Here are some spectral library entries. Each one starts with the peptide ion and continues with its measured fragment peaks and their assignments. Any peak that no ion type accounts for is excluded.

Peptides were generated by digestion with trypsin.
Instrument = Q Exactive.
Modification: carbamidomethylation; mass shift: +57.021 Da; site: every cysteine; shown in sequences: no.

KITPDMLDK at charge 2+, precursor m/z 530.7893
(101.11,5%) = a1
(129.10,100%) = y1-H2O
(130.09,13%) = y1-NH3
(147.11,18%) = y1
(224.18,5%) = b2-H2O
(225.16,3%) = b2-NH3
(242.19,4%) = b2
(244.13,3%) = y2-H2O
(262.14,17%) = y2
(314.13,12%) = int(TPD)
(344.13,20%) = int(PDM)
(375.22,10%) = y3
(445.18,7%) = int(TPDM)
(457.21,4%) = int(PDML)
(506.26,10%) = y4
(572.24,8%) = int(PDMLD)
(621.29,5%) = y5
(718.34,16%) = y6
(819.39,12%) = y7
Match confidence: confident